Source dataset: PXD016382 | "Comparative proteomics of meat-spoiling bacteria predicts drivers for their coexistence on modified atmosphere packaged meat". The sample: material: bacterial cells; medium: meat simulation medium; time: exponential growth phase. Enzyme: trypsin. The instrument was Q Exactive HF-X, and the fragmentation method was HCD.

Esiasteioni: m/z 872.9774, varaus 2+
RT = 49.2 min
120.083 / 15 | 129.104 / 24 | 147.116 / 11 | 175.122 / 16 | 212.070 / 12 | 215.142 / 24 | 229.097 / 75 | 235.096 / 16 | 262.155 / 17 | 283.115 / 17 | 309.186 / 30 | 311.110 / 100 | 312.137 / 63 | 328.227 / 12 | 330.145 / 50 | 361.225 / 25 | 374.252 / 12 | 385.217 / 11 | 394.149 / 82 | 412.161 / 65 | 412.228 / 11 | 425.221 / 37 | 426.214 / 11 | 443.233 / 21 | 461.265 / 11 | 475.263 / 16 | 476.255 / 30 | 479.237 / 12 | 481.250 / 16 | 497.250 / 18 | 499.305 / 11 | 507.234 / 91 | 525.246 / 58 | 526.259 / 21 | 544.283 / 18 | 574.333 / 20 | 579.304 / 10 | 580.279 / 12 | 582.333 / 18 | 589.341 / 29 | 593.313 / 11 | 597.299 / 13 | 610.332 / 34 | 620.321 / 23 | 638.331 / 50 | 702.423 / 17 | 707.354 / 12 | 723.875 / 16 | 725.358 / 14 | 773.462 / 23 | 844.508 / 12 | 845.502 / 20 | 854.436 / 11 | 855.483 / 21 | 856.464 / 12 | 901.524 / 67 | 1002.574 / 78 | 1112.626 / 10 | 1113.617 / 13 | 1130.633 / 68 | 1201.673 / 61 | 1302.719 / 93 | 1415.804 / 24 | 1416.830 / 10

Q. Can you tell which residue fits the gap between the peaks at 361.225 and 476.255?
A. Gap 115.030: aspartate (D), residue mass 115.027.

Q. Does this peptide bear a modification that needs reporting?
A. None to report.

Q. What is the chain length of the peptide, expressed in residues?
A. 17 residues long.

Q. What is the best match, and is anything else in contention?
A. NNTLTAQTGAAIIDVSR
Probability correct: 0.99

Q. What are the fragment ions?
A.
| m/z | ion |
|---|---|
| 175.122 | y1 |
| 212.070 | b2-NH3 |
| 215.142 | internal TL |
| 229.097 | b2 |
| 262.155 | y2 |
| 312.137 | b3-H2O |
| 330.145 | b3 |
| 361.225 | y3 |
| 425.221 | b4-H2O |
| 443.233 | b4 |
| 476.255 | y4 |
| 544.283 | b5 |
| 589.341 | y5 |
| 702.423 | y6 |
| 773.462 | y7 |
| 844.508 | y8 |
| 901.524 | y9 |
| 1002.574 | y10 |
| 1112.626 | y11-H2O |
| 1130.633 | y11 |
| 1201.673 | y12 |
| 1302.719 | y13 |
| 1415.804 | y14 |

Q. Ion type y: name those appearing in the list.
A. y1, y2, y3, y4, y5, y6, y7, y8, y9, y10, y11, y12, y13 and y14.

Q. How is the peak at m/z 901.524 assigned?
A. m/z 901.524: y9, the last 9 residues (GAAIIDVSR), charge 1+.